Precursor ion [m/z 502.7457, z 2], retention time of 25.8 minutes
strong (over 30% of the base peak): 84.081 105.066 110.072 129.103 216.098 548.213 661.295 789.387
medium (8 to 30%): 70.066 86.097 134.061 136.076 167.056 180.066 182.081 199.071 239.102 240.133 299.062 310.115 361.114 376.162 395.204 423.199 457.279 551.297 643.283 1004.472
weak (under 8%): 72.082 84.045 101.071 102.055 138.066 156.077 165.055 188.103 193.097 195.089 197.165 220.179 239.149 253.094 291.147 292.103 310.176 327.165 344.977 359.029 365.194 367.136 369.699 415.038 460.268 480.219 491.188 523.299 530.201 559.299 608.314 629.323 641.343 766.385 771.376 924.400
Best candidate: SQKLGDHGY
Estimated confidence: 99%
Modified residues: none | Chemical formula: C43H65N13O15 | Bond coverage: 7 of 8 | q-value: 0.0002 | Species: Homo sapiens | Observed mass: 1003.477 Da | Stretches of unproven order: S1-Q2
Annotated peaks: 84.045 imm(Q-17), 84.081 imm(K-17), 86.097 imm(L/I), 101.071 imm(Q), 110.072 imm(H), 136.076 imm(Y), 182.081 y1, 188.103 a2, 195.089 HG internal, 199.071 b2-17, 216.098 b2, 239.102 y2, 253.094 DH internal, 310.115 GDH internal, 327.165 b3-17, 367.136 GDHG internal, 376.162 y3, 395.204 y7(2+), 423.199 LGDH internal, 457.279 b4, 491.188 y4, 530.201 y5-18, 548.213 y5, 629.323 b6, 643.283 y6-18, 661.295 y6, 766.385 b7, 771.376 y7-18, 789.387 y7

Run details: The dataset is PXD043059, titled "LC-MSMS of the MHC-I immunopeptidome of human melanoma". Derived from Homo sapiens. Experimental condition: extract: MHC class I immunoprecipitated peptides. The peptides were measured without protease digestion. Instrument for these spectra: orbitrap.